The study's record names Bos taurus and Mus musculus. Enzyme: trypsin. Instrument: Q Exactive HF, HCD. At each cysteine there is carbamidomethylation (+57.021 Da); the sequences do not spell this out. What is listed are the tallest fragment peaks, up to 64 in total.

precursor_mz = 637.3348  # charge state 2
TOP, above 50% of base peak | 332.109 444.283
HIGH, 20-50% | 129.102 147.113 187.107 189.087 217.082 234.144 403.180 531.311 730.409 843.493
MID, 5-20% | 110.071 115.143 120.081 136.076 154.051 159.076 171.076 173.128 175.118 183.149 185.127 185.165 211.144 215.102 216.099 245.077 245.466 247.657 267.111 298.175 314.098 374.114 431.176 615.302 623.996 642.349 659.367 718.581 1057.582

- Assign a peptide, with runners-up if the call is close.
  #1 SEDVLAQSPLSK [very high, 99%]

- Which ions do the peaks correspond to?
  b3 332.11 | y4 444.28 | y7 730.41 | a2 189.09 | b2 217.08 | y8 843.49 | y5 531.31 | y1-18 129.10 | y2 234.14 | y1 147.11 | internal DV-28 187.11 | a4 403.18 | b4 431.18 | y6 659.37 | y10 1057.58 | internal SPL 298.18 | internal DV 215.10 | internal ED 245.08 | internal LA 185.13 | y6-17 642.35 | b3-18 314.10 | internal PL-28 183.15 | internal QS 216.10 | internal PL 211.14 | b6 615.30

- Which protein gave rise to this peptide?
  Sentrin-specific protease 7 (Senp7, Q8BUH8, Mus musculus), residues 40 to 51.